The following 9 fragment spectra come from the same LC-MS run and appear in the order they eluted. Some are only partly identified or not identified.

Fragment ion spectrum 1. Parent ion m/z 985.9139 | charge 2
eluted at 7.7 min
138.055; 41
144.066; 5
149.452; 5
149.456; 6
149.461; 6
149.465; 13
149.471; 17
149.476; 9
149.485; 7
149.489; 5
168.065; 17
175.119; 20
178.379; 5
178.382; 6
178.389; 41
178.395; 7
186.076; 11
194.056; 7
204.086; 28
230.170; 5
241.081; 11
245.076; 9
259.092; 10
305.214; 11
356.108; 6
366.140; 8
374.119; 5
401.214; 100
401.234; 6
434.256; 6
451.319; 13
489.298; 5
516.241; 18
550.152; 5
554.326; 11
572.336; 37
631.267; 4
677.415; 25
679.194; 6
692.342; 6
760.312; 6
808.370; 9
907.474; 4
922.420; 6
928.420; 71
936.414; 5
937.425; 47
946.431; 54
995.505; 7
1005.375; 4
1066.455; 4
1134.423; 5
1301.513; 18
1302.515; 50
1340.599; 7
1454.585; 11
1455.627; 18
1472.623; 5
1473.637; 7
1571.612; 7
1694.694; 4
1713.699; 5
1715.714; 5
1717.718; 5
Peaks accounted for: 175.119 [y1], 305.214 [whole tag], 356.108 [int EED-18], 374.119 [int EED], 401.214 [y3], 489.298 [b2], 516.241 [y4], 572.336 [b3-98], 631.267 [y5], 760.312 [y6], 1301.513 [y11], 1472.623 [b11-98], 1473.637 [b11-98 iso1]
Top hit: (tmtpro)-PST(ph)PAEEDEDDPER - very high
Modified residues: a TMTpro tag on the N-terminus and phosphorylation on T3
Error: +0.9 ppm
Precursor neutral mass: 1969.813 Da

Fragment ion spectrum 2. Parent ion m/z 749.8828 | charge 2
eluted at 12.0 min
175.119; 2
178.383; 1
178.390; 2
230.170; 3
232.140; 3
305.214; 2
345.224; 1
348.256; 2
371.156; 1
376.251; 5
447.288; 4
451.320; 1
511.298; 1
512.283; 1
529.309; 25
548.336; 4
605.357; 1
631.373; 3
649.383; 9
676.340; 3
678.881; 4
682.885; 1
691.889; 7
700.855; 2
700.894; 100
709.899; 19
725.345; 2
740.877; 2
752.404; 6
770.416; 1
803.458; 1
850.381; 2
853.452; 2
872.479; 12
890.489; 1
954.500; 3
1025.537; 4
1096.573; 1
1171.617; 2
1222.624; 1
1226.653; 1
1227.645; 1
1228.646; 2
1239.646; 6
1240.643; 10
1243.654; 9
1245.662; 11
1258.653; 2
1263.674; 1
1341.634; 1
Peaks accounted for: 175.119 [y1], 232.140 [y2], 305.214 [whole tag], 345.224 [y3], 348.256 [a1], 376.251 [b1], 447.288 [b2], 511.298 [y5-18], 512.283 [y5-17], 529.309 [y5], 548.336 [b3], 631.373 [b4-18], 649.383 [b4], 700.894 [prec-98^2], 740.877 [prec-18^2], 752.404 [y8-98], 803.458 [b6], 850.381 [y8], 853.452 [y9-98], 872.479 [b7-98], 954.500 [y10-98], 1025.537 [y11-98]
Top hit: (tmtpro)-AATTPGS(ph)PSLGR - very high
Modified residues: a TMTpro tag on the N-terminus and phosphorylation on S7
Error: -0.2 ppm
Precursor neutral mass: 1497.751 Da

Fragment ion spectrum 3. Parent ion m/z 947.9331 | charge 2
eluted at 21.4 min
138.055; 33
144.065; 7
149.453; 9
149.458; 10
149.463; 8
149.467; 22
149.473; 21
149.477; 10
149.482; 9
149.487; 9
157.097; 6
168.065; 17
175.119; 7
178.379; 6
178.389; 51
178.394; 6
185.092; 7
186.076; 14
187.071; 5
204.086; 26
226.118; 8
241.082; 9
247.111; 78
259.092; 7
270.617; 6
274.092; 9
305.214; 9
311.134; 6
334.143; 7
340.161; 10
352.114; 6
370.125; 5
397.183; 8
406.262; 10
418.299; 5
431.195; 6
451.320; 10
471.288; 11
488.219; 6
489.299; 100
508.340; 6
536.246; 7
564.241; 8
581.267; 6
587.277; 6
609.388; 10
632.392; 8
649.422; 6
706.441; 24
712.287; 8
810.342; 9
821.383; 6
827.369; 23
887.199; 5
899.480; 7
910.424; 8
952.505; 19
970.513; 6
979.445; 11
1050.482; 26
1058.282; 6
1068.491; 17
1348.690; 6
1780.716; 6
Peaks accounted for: 247.111 [y2], 305.214 [whole tag], 334.143 [y3], 340.161 [int PQN], 397.183 [int PQNG], 406.262 [b1], 431.195 [y4], 488.219 [y5], 489.299 [b2-98], 581.267 [int PQNGPS], 587.277 [b2], 810.342 [y8-17], 827.369 [y8], 899.480 [b6-98], 910.424 [b5], 970.513 [b7-98], 979.445 [b6-18], 1050.482 [b7-18], 1068.491 [b7]
Top hit: (tmtpro)-TT(ph)PPESAPQNGPSPM - very high
Modified residues: a TMTpro tag on the N-terminus and phosphorylation on T2
Error: +0.6 ppm
Precursor neutral mass: 1893.852 Da

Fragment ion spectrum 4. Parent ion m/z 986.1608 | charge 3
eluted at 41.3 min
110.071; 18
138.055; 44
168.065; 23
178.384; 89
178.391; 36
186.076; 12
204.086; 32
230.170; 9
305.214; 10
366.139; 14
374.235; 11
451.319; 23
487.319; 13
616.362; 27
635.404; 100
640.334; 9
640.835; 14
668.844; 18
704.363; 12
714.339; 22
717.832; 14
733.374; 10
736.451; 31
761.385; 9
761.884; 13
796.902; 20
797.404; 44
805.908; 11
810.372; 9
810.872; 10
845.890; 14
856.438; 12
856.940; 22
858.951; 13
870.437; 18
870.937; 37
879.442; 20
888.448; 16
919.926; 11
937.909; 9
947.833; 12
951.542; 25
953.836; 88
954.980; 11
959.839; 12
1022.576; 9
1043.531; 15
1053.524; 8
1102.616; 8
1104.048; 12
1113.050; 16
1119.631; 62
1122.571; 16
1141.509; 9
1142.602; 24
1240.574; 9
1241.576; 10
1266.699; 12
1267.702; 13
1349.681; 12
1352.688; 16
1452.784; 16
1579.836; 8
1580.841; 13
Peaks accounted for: 110.071 [immonium H], 305.214 [whole tag], 451.319 [y1], 487.319 [b2-98], 616.362 [b3-98], 635.404 [y3], 640.334 [b9-98^2], 640.835 [b9-98^2 iso1], 668.844 [b10-98^2], 704.363 [b11-98^2], 714.339 [b3], 717.832 [b10^2], 736.451 [y4], 761.385 [b13-98^2], 761.884 [b13-98^2 iso1], 796.902 [b14-98^2], 810.372 [b13^2], 810.872 [b13^2 iso1], 845.890 [b14^2], 858.951 [y15^2], 870.437 [b15-98^2], 870.937 [b15-98^2 iso1], 951.542 [y6], 1022.576 [y7], 1043.531 [b7-98], 1119.631 [y8], 1141.509 [b7], 1142.602 [b8-98], 1240.574 [b8], 1241.576 [b8 iso1], 1266.699 [y9], 1267.702 [y9 iso1], 1579.836 [y14], 1580.841 [y14 iso1]
Top hit: (tmtpro)-S(ph)LEPSENVHGAGGAFPASQTPSK(tmtpro) - very high
Modified residues: a TMTpro tag on the N-terminus, phosphorylation on S1 and a TMTpro tag on K23
Error: -0.6 ppm
Precursor neutral mass: 2955.461 Da

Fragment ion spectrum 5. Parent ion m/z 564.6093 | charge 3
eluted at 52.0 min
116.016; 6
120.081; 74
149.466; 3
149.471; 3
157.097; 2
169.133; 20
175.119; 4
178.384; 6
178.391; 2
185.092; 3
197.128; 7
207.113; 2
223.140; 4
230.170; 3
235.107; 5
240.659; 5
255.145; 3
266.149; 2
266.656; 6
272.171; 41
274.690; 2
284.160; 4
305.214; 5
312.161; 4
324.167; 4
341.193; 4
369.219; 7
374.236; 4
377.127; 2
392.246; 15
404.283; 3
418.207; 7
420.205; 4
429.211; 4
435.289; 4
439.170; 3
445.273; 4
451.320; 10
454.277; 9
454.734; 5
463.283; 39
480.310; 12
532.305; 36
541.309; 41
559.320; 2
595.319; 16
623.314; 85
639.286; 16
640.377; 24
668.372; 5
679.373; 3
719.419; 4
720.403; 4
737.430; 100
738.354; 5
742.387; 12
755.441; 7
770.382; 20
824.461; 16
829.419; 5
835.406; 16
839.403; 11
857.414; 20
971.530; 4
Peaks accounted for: 120.081 [immonium F], 157.097 [int SP-28], 169.133 [int PV-28], 175.119 [y1], 185.092 [int SP], 197.128 [int PV], 207.113 [int FS-28], 235.107 [int FS], 255.145 [y2-17], 266.149 [int SPV-18], 272.171 [y2], 284.160 [int SPV], 305.214 [whole tag], 341.193 [y3-98], 369.219 [y7-98^2], 392.246 [b1], 418.207 [y7^2], 435.289 [a2], 439.170 [y3], 445.273 [b2-18], 454.277 [y4-98], 463.283 [b2], 541.309 [y5-98], 595.319 [a3], 623.314 [b3], 639.286 [y5], 640.377 [y6-98], 737.430 [y7-98], 738.354 [y6], 742.387 [a4], 770.382 [b4], 824.461 [y8-98], 829.419 [a5], 835.406 [y7], 839.403 [b5-18], 857.414 [b5], 971.530 [y9-98]
Top hit: (tmtpro)-SAC(cam)FSPVSLS(ph)PR - very high
Modified residues: a TMTpro tag on the N-terminus, carbamidomethylation on C3 and phosphorylation on S10
Error: -0.8 ppm
Precursor neutral mass: 1690.806 Da

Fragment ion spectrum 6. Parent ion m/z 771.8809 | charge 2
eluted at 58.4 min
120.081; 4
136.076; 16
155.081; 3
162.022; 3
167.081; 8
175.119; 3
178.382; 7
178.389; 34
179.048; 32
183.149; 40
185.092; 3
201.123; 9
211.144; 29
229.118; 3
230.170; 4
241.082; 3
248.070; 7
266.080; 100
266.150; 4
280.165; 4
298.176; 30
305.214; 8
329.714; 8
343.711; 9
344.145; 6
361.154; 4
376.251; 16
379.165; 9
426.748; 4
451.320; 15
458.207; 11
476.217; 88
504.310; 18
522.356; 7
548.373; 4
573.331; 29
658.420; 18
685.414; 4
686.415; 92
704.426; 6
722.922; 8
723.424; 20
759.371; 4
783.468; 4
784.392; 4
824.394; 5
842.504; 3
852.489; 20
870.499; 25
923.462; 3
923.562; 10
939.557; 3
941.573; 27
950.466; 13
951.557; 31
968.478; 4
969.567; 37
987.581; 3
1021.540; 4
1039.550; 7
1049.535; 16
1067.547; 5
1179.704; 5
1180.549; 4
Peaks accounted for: 167.081 [int PS-18], 179.048 [y1], 183.149 [int LP-28], 185.092 [int PS], 201.123 [int LS], 211.144 [int LP], 248.070 [y2-18], 266.080 [y2], 280.165 [int LPS-18], 298.176 [int LPS], 305.214 [whole tag], 361.154 [y3-18], 376.251 [b1], 379.165 [y3], 458.207 [y4-18], 476.217 [y4], 504.310 [b2], 573.331 [b3-98], 686.415 [b4-98], 759.371 [y7], 783.468 [b5-98], 784.392 [b4], 870.499 [b6-98], 950.466 [b6-18], 968.478 [b6], 969.567 [b7-98], 1039.550 [a7], 1049.535 [b7-18], 1067.547 [b7], 1179.704 [b9-98]
Top hit: (tmtpro)-AQS(ph)LPSVPLSC(cam) - very high
Modified residues: a TMTpro tag on the N-terminus, phosphorylation on S3 and carbamidomethylation on C11
Error: -0.8 ppm
Precursor neutral mass: 1541.747 Da

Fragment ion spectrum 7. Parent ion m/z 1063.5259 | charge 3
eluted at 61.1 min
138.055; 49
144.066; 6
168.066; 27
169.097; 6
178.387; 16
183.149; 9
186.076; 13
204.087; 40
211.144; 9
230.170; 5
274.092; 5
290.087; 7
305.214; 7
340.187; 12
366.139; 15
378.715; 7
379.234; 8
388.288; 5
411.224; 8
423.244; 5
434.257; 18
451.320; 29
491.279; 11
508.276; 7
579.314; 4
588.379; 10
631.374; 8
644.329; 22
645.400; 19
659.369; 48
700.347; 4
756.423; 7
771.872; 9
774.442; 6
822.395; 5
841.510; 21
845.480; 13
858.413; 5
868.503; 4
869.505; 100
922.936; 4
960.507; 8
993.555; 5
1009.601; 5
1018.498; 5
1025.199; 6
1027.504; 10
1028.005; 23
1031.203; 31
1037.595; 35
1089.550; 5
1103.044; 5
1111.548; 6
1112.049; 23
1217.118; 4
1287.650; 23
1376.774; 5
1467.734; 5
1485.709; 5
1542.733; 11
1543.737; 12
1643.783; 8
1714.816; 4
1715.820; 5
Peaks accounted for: 169.097 [int PA], 183.149 [int PI-28], 211.144 [int PI], 305.214 [whole tag], 340.187 [int PLE], 379.234 [int PAPI], 411.224 [int APLE], 423.244 [y5^2], 434.257 [b1], 451.320 [y1], 491.279 [b2], 508.276 [int PAPLE], 579.314 [int PAPLEA], 588.379 [y2], 631.374 [a4], 644.329 [y9^2], 645.400 [y3], 659.369 [b4], 756.423 [b5], 771.872 [y12-98^2], 774.442 [y4], 822.395 [y13-98^2], 841.510 [a6], 845.480 [y5], 869.505 [b6], 960.507 [y6], 1009.601 [a8], 1027.504 [y17-98^2], 1028.005 [y17-98^2 iso1], 1037.595 [b8], 1089.550 [y7], 1111.548 [y19-98^2], 1287.650 [y9], 1376.774 [b11], 1485.709 [y11-98], 1542.733 [y12-98], 1543.737 [y12-98 iso1], 1643.783 [y13-98], 1714.816 [y14-98], 1715.820 [y14-98 iso1]
Top hit: (tmtpro)-EGPAPIPAPLEATGS(ph)EPTEDAEGHK(tmtpro) - very high
Modified residues: a TMTpro tag on the N-terminus, phosphorylation on S15 and a TMTpro tag on K25
Error: -0.4 ppm
Precursor neutral mass: 3187.556 Da

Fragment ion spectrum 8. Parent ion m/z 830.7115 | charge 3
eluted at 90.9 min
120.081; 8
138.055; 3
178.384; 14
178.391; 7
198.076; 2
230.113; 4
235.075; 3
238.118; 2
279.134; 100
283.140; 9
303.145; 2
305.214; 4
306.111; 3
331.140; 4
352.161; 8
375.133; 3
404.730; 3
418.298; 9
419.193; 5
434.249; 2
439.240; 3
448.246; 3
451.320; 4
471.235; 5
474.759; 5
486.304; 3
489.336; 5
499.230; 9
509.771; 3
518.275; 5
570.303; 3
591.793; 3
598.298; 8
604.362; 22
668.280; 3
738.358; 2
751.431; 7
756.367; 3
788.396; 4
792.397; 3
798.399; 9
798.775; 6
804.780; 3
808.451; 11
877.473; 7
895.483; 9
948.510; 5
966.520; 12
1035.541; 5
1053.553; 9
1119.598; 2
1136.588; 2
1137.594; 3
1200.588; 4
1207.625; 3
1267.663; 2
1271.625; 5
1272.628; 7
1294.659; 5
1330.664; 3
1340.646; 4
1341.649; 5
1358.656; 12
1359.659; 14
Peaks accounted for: 120.081 [immonium F], 235.075 [int SM(ox)], 279.134 [y2], 283.140 [int PAN], 305.214 [whole tag], 306.111 [int ASM(ox)], 418.298 [b1], 419.193 [y4-98], 489.336 [b2], 604.362 [b3], 751.431 [b4], 808.451 [b5], 877.473 [b6-18], 895.483 [b6], 948.510 [b7-18], 966.520 [b7], 1035.541 [b8-18], 1053.553 [b8], 1136.588 [b9-64], 1137.594 [b9-64 iso1], 1200.588 [b9], 1207.625 [b10-64], 1271.625 [b10], 1272.628 [b10 iso1], 1294.659 [b11-64], 1330.664 [a11], 1340.646 [b11-18], 1341.649 [b11-18 iso1], 1358.656 [b11], 1359.659 [b11 iso1]
Top hit: (tmtpro)-LADFGSASM(ox)ASPANSFVGT(ph)PY - moderate; (tmtpro)-LADFGSASM(ox)ASPANS(ph)FVGTPY - very low; (tmtpro)-LADFGSASM(ox)AS(ph)PANSFVGTPY - very low
Precursor neutral mass: 2489.113 Da

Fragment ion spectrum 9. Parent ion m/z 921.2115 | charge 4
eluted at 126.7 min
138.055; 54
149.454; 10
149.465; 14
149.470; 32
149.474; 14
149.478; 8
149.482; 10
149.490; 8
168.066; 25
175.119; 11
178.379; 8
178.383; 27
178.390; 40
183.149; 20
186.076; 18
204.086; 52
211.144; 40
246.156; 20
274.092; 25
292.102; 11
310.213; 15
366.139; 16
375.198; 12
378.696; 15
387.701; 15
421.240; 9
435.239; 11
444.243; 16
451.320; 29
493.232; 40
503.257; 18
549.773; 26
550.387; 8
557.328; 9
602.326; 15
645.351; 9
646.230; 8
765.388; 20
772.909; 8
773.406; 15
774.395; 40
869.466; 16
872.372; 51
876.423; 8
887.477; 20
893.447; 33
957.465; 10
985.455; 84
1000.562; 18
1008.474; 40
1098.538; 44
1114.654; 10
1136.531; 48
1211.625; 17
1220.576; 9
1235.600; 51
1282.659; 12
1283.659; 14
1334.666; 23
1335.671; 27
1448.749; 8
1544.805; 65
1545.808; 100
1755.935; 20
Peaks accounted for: 175.119 [y1], 183.149 [int PL-28], 211.144 [int PL], 246.156 [y2], 310.213 [int PLV], 375.198 [y3], 503.257 [y4], 602.326 [y5], 645.351 [b4-98], 765.388 [y6], 772.909 [y13^2], 773.406 [y13^2 iso1], 774.395 [b5-98], 869.466 [y15-17^2], 872.372 [b5], 876.423 [y7-17], 887.477 [b6-98], 893.447 [y7], 957.465 [a6], 985.455 [b6], 1000.562 [b7-98], 1008.474 [y8], 1098.538 [b7], 1136.531 [y9], 1211.625 [b8], 1235.600 [y10], 1282.659 [b9], 1283.659 [b9 iso1], 1334.666 [y11], 1335.671 [y11 iso1], 1544.805 [y13], 1545.808 [y13 iso1]
Top hit: (tmtpro)-PSS(ph)SELLLAGSGAEEDPLPLVVQDQYVQEAR - low; (tmtpro)-PS(ph)SSELLLAGSGAEEDPLPLVVQDQYVQEAR - low; (tmtpro)-PSSS(ph)ELLLAGSGAEEDPLPLVVQDQYVQEAR - very low
Precursor neutral mass: 3680.817 Da

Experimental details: Taxon: Mus musculus. Recorded for this sample: strain: Collaborative Cross strains (mixed in multiplex); material: kidney; treatment: fasted 6 hours; extract: Fe-NTA phosphopeptide enrichment; multiplexed samples: male and female mice of 58 Collaborative Cross strains plus pooled reference. Proteins were proteolysed with trypsin. Fragmentation was carried out by HCD.